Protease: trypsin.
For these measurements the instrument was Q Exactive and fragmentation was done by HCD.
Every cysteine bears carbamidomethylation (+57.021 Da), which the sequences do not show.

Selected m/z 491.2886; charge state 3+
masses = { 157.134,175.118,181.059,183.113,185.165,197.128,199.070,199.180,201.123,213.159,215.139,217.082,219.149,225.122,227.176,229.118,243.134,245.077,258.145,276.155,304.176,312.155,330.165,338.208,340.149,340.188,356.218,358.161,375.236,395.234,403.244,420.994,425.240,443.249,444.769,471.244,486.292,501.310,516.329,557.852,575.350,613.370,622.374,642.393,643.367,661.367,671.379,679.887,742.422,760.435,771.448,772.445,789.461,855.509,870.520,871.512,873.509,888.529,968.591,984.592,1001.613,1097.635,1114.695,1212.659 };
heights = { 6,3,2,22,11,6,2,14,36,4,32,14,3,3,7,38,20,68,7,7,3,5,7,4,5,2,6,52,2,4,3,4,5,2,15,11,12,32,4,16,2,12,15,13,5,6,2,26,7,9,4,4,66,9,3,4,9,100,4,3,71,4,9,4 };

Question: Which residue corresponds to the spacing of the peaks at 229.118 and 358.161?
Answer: It works out to 129.043, which fits glutamate (E) (residue mass 129.043).

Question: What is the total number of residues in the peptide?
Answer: 12 residues in total.

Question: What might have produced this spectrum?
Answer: LDEIIVFRPLEK, firm

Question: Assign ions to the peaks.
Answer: 276.155 y2+ +EK | 486.292 y4+ +PL | 642.393 y5+ +R | 789.461 y6+ +F | 395.234 y6++ | 888.529 y7+ +V | 444.769 y7++ | 1001.613 y8+ +I | 501.310 y8++ | 1114.695 y9+ +I | 557.852 y9++ | 622.374 y10++ +E | 679.887 y11++ +D | 229.118 b2+ +LD | 358.161 b3+ +E | 471.244 b4+ +I | 258.145 y2-H2O+ | 771.448 y6-H2O+ | 870.520 y7-H2O+ | 984.592 y8-NH3+ | 613.370 y10-H2O++ | 671.379 y11-NH3++ | 340.149 b3-H2O+ | 201.123 a2+ | 330.165 a3+ | 443.249 a4+ | 185.165 internal-IV-CO | 199.180 internal-II-CO | 213.159 internal-IV | 215.139 internal-EI-CO | 217.082 internal-DE-CO | 225.122 internal-EI-H2O | 227.176 internal-II | 243.134 internal-EI | 245.077 internal-DE | 304.176 internal-FR | 338.208 internal-EII-H2O | 340.188 internal-PLE | 356.218 internal-EII | 403.244 internal-VFR | 516.329 internal-IVFR